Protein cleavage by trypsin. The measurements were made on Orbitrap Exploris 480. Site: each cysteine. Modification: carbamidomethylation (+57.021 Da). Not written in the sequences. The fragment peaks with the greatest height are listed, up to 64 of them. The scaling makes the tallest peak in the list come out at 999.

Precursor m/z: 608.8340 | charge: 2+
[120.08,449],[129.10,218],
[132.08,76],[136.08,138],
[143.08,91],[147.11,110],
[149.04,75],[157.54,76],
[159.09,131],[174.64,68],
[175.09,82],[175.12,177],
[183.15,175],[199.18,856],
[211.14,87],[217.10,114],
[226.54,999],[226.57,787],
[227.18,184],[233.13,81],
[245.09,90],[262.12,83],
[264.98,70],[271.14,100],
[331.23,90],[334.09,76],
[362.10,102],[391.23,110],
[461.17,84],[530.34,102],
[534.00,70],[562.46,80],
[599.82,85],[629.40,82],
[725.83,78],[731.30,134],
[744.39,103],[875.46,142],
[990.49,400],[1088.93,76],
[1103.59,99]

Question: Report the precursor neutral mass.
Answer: The expression (m/z − 1.00728) × 2 evaluates to 1215.653 Da.

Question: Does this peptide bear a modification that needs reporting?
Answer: No reportable modification.

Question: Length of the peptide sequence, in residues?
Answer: Residues: 11.

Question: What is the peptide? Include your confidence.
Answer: LIDDMVAQAIK
Confidence in the match: 99%

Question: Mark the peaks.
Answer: 129.10: y1-H2O, 147.11: y1, 199.18: a2, 227.18: b2, 271.14: internal AQA, 331.23: y3, 362.10: internal DDM, 461.17: internal DDMV, 530.34: y5, 599.82: p-H2O²⁺, 629.40: y6, 875.46: y8, 990.49: y9, 1103.59: y10

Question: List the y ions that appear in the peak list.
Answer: y1, y3, y5, y6, y8, y9 and y10.

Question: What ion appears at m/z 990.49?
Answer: The m/z 990.49 peak is y9, meaning the last 9 residues (DDMVAQAIK), charge 1+.

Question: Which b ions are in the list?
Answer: b2.

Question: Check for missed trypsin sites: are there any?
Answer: Count: 0.